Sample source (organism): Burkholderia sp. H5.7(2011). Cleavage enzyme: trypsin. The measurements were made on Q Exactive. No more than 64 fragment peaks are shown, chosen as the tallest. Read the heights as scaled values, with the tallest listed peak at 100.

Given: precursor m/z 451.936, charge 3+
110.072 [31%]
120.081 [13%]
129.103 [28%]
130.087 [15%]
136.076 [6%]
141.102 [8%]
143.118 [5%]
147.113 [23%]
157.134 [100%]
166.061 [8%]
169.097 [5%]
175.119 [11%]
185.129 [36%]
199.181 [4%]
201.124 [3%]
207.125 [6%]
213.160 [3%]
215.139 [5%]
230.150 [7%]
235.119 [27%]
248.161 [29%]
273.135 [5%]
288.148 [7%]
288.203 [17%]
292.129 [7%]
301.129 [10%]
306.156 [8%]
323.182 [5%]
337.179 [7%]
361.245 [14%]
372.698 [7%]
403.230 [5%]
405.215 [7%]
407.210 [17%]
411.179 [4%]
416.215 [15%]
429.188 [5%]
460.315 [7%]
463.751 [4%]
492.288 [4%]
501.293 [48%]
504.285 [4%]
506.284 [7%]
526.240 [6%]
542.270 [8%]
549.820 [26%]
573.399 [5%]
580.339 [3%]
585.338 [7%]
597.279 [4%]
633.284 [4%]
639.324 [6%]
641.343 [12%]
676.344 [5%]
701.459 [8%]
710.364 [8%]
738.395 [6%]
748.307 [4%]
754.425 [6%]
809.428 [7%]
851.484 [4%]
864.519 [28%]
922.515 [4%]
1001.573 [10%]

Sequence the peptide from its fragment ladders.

From precursor m/z 451.936 and charge 3+, the neutral mass comes to 1352.786 Da.

y series, read from the C-terminus, starting from water plus a proton (19.018):
y1 147.113: +128.095 = K
y2 248.161: +101.048 = T
y3 361.245: +113.084 = L/I
y4 460.315: +99.070 = V
y5 573.399: +113.084 = L/I
y6 701.459: +128.060 = Q
y7 864.519: +163.060 = Y
y8 1001.573: +137.054 = H
MH+ exceeds the last y ion by 352.22, corresponding to an unresolved gap

Combined: (352.22 Da)HYQLVLTK. These steps give only the mass of each gap. Mass does not tell L from I, so L stands for either.

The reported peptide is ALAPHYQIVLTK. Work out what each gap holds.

ALAP accounts for the 352.22 gap (calc. 352.211).
The whole peptide comes to 1352.782 Da, against 1352.786 measured.

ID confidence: 0.99
Fragment ions: {"147.113": "y1", "248.161": "y2", "361.245": "y3", "460.315": "y4", "573.399": "y5", "701.459": "y6", "864.519": "y7", "1001.573": "y8", "501.293": "y8++", "549.820": "y9++", "585.338": "y10++", "185.129": "b2", "129.103": "y1-H2O", "130.087": "y1-NH3", "230.150": "y2-H2O", "492.288": "y8-H2O++", "157.134": "a2", "141.102": "internal-AP-CO", "169.097": "internal-AP", "207.125": "internal-PH-CO", "213.160": "internal-IV", "215.139": "internal-LT", "235.119": "internal-PH", "273.135": "internal-HY-CO", "292.129": "internal-YQ", "301.129": "internal-HY", "306.156": "internal-APH", "405.215": "internal-YQI", "429.188": "internal-HYQ", "504.285": "internal-YQIV", "526.240": "internal-PHYQ", "542.270": "internal-HYQI", "639.324": "internal-PHYQI", "738.395": "internal-PHYQIV", "110.072": "imm H", "136.076": "imm Y"}